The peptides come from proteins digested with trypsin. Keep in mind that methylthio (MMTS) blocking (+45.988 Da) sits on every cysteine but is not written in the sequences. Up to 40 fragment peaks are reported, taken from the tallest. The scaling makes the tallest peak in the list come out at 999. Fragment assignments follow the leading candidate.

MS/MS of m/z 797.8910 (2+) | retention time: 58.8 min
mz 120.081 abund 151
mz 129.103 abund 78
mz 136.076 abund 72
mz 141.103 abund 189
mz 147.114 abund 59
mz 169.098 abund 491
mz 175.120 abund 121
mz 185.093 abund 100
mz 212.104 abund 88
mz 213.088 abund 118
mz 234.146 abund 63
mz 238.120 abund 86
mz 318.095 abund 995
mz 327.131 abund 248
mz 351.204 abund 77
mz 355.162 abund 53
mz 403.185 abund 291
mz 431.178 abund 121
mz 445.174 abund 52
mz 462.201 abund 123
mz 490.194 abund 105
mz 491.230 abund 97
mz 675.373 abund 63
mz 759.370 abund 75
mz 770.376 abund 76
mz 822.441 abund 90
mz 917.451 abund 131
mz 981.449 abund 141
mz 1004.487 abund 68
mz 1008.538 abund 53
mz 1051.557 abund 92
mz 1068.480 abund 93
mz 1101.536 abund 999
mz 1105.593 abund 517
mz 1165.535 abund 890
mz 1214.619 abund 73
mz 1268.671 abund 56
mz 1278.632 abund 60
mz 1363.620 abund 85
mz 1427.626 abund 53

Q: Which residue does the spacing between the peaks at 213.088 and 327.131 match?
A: Gap of 114.043 observed, consistent with residue mass 114.043 for asparagine (N).

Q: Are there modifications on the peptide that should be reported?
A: Nope.

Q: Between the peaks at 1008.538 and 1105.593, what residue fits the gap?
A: Gap 97.055: proline (P), residue mass 97.053.

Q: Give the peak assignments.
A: imm. F at 120.081, y1-H2O at 129.103, imm. Y at 136.076, y1 at 147.114, a2 at 185.093, b2 at 213.088, y2 at 234.146, b3 at 327.131, a4 at 462.201, b4 at 490.194, y6 at 675.373, y7 at 822.441, y9 at 1008.538, y10 at 1105.593, y11 at 1268.671

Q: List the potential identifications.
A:
  DPNYPSVFAQEISK (prob. 0.99)

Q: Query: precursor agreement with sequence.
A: m/z calculated: 797.8910. Resulting error: 0.0 ppm.

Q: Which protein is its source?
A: Protein phosphatase 2C homolog 7, mitochondrial (PTC7, P38797), residues 308 to 321.

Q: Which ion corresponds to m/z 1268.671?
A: The ion at m/z 1268.671 is y11, corresponding to the last 11 residues (YPSVFAQEISK), charge 1+.